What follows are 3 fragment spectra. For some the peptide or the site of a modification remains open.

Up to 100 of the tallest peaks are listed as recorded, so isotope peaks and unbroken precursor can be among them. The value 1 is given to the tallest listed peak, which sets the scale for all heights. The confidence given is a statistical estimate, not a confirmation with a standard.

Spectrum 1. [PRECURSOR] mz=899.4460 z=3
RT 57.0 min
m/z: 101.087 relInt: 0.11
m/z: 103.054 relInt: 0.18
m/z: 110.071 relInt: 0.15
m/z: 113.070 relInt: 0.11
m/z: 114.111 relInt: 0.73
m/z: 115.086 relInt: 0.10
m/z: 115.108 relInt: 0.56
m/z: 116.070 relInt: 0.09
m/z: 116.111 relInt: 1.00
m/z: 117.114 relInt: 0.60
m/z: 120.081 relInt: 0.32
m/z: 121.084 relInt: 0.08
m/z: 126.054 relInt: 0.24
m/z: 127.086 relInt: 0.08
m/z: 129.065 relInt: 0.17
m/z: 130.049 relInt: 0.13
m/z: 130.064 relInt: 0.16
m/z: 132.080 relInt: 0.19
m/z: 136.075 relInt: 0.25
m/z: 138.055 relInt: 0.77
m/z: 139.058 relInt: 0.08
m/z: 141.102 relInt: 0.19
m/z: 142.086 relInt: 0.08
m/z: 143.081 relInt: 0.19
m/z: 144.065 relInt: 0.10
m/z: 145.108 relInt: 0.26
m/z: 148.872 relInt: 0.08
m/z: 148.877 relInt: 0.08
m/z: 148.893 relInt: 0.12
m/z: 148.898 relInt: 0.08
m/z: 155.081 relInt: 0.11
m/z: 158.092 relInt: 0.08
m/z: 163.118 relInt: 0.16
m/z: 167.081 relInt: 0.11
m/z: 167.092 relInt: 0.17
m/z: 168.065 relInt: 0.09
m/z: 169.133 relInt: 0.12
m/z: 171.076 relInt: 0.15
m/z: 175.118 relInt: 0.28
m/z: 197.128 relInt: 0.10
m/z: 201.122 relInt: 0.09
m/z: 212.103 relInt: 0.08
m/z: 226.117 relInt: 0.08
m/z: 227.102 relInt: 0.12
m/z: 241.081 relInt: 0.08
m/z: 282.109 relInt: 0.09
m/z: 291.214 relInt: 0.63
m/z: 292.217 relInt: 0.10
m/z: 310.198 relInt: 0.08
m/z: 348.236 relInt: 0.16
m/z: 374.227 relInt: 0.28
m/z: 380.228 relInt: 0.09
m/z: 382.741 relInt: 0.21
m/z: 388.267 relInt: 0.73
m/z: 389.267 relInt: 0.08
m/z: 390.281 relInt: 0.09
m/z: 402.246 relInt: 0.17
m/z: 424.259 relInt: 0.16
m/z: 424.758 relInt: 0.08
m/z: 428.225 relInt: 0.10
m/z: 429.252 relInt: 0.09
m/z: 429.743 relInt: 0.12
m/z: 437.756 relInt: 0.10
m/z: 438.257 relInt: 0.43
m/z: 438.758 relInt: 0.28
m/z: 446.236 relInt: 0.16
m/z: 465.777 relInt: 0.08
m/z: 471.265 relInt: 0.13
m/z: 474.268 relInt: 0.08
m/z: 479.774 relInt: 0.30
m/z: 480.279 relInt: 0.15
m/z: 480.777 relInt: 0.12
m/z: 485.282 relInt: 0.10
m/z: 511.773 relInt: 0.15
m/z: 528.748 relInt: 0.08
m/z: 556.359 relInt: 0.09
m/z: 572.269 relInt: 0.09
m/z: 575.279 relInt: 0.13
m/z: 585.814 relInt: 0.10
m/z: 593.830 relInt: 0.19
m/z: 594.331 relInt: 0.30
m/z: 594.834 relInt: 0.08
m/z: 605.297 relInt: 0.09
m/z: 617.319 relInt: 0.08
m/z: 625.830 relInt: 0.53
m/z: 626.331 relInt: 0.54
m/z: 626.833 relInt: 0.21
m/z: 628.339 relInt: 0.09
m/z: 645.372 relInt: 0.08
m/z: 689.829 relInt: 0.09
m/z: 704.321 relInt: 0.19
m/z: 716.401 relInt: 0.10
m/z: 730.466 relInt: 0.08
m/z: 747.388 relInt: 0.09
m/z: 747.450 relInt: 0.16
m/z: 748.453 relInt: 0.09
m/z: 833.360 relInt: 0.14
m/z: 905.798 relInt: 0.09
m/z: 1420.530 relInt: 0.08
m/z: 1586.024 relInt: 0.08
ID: (+144.10)-K(+144.10)MAQQM(+15.99)LDLEEQLEEEEAAR isolated at M+1
Conf.: firm
Modifications: an iTRAQ 4-plex tag on the N-terminus, an iTRAQ 4-plex tag on K1 and oxidation on M6 | Cleavages seen: 10 of 19 | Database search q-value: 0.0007
Peak assignments:
mz,ion
175.118,y1
446.236,y4
575.279,y5
704.321,y6
833.360,y7
310.198,b3^2
747.450,b4
374.227,b4^2
438.257,b5^2
511.773,b6^2
625.830,b8^2
158.092,y1-17
428.225,y4-18
528.748,y9-18^2
429.252,b5-18^2
429.743,b5-17^2
617.319,b8-17^2
145.108,whole tag
114.111,tag reporter
115.108,tag reporter
116.111,tag reporter
117.114,tag reporter
438.758,b5^2+i
626.331,b8^2+i
626.833,b8^2+2i
748.453,b4+i

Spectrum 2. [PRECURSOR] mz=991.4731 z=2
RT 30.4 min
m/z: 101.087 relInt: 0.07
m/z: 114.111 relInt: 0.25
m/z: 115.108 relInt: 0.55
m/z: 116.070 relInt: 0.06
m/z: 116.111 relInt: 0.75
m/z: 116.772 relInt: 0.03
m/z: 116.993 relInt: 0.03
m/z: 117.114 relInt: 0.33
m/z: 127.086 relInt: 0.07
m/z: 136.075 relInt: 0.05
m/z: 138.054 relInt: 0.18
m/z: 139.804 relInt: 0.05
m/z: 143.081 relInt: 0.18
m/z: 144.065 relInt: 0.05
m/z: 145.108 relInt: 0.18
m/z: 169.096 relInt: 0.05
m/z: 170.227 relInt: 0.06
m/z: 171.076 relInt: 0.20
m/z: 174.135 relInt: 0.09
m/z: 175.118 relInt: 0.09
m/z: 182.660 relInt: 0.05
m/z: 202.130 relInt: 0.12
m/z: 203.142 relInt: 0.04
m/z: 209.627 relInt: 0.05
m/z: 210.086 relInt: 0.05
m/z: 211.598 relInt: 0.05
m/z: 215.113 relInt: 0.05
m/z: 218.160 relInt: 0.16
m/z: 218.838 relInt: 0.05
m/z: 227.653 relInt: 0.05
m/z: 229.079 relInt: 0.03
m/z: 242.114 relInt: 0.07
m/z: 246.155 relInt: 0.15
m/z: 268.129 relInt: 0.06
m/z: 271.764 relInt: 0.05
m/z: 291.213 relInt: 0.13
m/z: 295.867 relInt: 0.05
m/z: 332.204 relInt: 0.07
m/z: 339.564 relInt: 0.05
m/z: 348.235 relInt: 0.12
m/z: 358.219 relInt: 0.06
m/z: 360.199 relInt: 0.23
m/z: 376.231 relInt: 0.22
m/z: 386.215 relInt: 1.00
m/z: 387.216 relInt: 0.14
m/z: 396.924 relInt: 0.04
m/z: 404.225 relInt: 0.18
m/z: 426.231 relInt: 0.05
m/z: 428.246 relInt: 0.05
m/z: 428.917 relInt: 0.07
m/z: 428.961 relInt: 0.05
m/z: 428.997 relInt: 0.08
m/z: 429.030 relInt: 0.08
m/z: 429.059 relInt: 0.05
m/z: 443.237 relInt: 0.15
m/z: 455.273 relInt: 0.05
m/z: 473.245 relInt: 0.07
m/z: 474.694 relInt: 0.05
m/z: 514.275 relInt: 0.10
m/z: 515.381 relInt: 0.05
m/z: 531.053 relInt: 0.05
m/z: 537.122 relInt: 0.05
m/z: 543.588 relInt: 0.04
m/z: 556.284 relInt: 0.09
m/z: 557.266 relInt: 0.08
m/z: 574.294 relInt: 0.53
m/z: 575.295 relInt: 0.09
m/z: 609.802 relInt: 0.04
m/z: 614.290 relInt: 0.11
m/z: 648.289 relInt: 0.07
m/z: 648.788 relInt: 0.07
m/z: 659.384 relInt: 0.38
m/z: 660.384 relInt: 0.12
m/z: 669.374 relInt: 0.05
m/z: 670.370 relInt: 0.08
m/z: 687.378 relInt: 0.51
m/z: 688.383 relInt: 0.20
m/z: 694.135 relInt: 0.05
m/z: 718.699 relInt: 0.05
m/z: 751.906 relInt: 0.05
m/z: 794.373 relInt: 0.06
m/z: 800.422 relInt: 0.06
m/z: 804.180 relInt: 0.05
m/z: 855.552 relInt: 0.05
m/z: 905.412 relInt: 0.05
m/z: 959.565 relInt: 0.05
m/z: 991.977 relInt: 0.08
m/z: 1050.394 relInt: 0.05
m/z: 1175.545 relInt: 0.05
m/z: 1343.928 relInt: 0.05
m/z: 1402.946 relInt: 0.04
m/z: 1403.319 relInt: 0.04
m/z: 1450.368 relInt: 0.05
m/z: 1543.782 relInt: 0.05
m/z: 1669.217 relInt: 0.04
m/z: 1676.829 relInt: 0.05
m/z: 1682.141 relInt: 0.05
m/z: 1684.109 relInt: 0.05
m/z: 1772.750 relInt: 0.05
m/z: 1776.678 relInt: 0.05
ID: (+144.10)-TGTP(+15.99)GLP(+15.99)GPP(+15.99)GPM(+15.99)GPP(+15.99)GDR
Conf.: speculative
Runners-up: (+144.10)-TGTP(+15.99)GLP(+15.99)GP(+15.99)P(+15.99)GPMGPP(+15.99)GDR - speculative; (+144.10)-TGTP(+15.99)GLP(+15.99)GPP(+15.99)GP(+15.99)MGPP(+15.99)GDR - speculative
Too few site-determining ions to place the modification firmly.
Peak assignments (top candidate):
mz,ion
175.118,y1
557.266,y5
614.290,y6
648.289,y13^2
246.155,b1
404.225,b3
574.294,b5
687.378,b6
800.422,b7
794.373,y8-64
386.215,b3-18
556.284,b5-18
218.160,a1
376.231,a3
659.384,a6
268.129,internal P(+15.99)GP
145.108,whole tag
114.111,tag reporter
115.108,tag reporter
116.111,tag reporter
117.114,tag reporter
387.216,b3-18+i
575.295,b5+i
648.788,y13^2+i
660.384,a6+i
688.383,b6+i

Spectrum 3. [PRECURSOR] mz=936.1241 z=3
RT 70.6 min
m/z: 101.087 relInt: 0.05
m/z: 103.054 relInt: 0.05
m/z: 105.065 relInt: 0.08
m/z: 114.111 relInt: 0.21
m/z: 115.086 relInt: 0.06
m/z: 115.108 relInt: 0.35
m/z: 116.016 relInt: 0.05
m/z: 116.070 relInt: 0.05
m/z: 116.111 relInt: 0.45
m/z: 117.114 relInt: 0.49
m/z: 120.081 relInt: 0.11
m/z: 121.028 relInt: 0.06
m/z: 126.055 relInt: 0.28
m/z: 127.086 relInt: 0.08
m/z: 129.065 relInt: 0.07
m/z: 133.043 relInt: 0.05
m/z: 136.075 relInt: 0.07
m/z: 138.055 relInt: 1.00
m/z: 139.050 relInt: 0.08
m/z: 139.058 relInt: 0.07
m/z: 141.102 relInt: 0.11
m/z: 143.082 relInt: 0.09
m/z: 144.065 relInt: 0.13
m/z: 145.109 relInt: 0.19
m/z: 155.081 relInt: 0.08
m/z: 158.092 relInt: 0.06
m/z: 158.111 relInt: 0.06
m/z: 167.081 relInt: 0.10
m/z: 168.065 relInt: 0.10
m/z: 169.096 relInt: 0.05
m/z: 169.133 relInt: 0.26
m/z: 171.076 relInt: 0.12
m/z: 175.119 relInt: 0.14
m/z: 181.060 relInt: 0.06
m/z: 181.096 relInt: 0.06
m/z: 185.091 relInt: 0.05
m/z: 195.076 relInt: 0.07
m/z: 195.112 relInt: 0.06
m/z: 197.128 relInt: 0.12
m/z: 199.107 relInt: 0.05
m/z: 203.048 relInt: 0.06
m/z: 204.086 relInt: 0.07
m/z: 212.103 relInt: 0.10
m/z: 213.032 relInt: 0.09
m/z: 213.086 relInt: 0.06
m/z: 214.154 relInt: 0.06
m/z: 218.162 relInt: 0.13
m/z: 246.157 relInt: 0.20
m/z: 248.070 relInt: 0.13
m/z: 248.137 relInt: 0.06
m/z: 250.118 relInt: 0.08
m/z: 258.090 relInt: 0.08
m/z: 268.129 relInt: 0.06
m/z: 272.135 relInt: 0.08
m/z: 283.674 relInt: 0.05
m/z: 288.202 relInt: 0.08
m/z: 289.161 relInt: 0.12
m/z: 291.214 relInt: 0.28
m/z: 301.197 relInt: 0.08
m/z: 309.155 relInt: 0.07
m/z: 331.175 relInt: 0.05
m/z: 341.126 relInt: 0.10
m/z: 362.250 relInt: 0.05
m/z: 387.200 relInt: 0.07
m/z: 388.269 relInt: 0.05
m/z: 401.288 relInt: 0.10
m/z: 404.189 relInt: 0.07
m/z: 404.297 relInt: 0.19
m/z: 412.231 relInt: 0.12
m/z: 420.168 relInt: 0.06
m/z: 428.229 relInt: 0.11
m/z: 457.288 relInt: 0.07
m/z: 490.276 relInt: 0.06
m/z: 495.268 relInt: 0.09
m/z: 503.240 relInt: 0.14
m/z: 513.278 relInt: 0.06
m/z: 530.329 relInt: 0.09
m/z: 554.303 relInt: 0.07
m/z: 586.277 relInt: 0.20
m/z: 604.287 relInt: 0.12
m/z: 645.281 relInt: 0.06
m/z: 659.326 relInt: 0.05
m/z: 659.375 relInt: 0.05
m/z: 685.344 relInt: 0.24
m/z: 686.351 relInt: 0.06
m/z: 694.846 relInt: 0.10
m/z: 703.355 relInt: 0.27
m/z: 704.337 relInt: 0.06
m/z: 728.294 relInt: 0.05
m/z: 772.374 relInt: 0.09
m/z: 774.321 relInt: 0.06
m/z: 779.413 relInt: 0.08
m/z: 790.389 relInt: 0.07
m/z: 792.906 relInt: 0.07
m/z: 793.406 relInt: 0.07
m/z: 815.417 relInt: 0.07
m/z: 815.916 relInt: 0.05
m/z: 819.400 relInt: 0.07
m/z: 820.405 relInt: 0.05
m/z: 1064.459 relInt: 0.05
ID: (+144.10)-TPC(+57.02)TVSC(+57.02)NIPVVSGK(+114.03)EC(+57.02)EEIIR
Conf.: fair
Peak assignments:
mz,ion
175.119,y1
288.202,y2
401.288,y3
530.329,y4
659.375,y5
819.400,y6
815.417,y13^2
246.157,b1
503.240,b3
604.287,b4
703.355,b5
790.389,b6
1064.459,b8
158.092,y1-17
586.277,b4-18
685.344,b5-18
772.374,b6-18
218.162,a1
133.043,Imm-C(cam)
145.109,whole tag
114.111,tag reporter
115.108,tag reporter
116.111,tag reporter
117.114,tag reporter
686.351,b5-18+i
815.916,y13^2+i
820.405,y6+i

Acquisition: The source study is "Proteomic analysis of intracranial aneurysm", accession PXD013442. Species: Homo sapiens. The study examines the proteomic basis of intracranial aneurysm formation, rupture and subsequent cerebral vasospasm. Pooled brain vessel tissue and serum from three patient subgroups with intracranial aneurysm and a control group without cerebrovascular disorder were compared by iTRAQ labelling, with each run holding all four groups. The protease used was trypsin. Fragment spectra were generated by HCD and measured on LTQ Orbitrap.